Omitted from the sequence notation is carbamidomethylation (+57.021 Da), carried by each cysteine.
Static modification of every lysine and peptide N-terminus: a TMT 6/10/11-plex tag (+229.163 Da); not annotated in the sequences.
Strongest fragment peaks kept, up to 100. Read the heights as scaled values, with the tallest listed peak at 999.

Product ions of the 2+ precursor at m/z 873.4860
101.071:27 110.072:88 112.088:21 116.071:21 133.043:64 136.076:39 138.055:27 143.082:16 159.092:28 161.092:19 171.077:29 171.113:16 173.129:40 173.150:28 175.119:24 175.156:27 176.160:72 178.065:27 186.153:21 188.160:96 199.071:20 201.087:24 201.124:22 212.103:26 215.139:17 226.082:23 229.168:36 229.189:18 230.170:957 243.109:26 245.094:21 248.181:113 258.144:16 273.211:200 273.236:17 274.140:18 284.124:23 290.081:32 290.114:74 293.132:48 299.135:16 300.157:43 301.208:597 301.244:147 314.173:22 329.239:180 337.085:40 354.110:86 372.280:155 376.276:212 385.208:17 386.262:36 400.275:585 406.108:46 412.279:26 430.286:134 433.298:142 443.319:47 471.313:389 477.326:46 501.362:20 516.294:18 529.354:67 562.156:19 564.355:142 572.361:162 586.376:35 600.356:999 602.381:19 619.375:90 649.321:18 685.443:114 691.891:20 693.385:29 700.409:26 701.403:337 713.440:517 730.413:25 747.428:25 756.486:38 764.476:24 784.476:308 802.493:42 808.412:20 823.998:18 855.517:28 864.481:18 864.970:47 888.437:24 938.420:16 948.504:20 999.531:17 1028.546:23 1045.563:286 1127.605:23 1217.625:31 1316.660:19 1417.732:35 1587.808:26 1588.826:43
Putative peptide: VTVGDPNSQWGK, 0.99
PTMs: only the fixed ones
Chemical formula: C72[13C]8H126N18[15N]2O23
Calculated monoisotopic mass: 1744.9514 Da
Explained intensity: 32%
Bonds covered: 10 of 11
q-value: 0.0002
Order not shown by the fragments: N7-S8
Marked peaks: 376.276 y1+, 433.298 y2+, 619.375 y3+, 948.504 y6+, 1045.563 y7+, 1417.732 y11+, 329.239 b1+, 430.286 b2+, 529.354 b3+, 586.376 b4+, 701.403 b5+, 999.531 b8+, 730.413 y4-NH3+, 1028.546 y7-NH3+, 412.279 b2-H2O+, 301.244 a1+, 501.362 a3+, 864.481 prec-H2O++, 864.970 prec-NH3++, 258.144 internal TVG, 299.135 internal PNS, 101.071 imm. Q, 159.092 imm. W, 230.170 whole tag

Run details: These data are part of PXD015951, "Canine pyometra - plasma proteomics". The sample originates from Canis lupus familiaris. Proteins were digested with trypsin. These spectra were measured on Q Exactive Plus.